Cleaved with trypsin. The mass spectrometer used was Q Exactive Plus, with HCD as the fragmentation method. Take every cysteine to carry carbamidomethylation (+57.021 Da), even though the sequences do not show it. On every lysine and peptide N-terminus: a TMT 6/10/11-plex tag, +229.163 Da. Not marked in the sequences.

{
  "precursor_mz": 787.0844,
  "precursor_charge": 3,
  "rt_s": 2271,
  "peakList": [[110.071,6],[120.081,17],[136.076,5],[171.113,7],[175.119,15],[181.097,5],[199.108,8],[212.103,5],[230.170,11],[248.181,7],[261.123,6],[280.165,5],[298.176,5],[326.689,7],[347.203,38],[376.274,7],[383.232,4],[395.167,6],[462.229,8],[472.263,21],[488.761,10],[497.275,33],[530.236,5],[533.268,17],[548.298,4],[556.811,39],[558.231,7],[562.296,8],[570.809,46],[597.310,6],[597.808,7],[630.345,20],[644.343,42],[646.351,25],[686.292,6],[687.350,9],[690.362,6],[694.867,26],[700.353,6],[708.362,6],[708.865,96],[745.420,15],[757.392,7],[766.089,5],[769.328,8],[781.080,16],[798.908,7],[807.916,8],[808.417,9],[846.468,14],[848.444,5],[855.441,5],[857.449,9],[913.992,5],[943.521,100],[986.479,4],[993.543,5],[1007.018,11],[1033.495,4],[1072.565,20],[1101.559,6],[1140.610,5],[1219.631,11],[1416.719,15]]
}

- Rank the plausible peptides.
  RHELGGNFFEPTVLADATR, 99%

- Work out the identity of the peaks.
  943.52 is y9, 708.87 is b10(2+), 570.81 is b8(2+), 644.34 is b9(2+), 347.20 is y3, 497.28 is b7(2+), 646.35 is y6, 472.26 is y9(2+), 1072.57 is y10, 533.27 is y5, 120.08 is imm F, 781.08 is precursor-18(3+), 175.12 is y1, 745.42 is y7, 1416.72 is b10, 846.47 is y8, 230.17 is whole tag, 1219.63 is y11, 1007.02 is b16(2+), 488.76 is b7-17(2+), 808.42 is b12(2+)+i, 857.45 is b13(2+), 807.92 is b12(2+), 199.11 is internal-PT, 562.30 is b8-17(2+), 462.23 is y4, 798.91 is b12-18(2+), 171.11 is internal-LG, 757.39 is b11(2+), 326.69 is b3(2+), 110.07 is imm H, 700.35 is b10-17(2+), 913.99 is b14(2+), 1140.61 is b8, 280.17 is internal-PTV-18, 848.44 is b13-18(2+), 993.54 is b7, 181.10 is internal-PT-18, 298.18 is internal-PTV, 383.23 is b4(2+)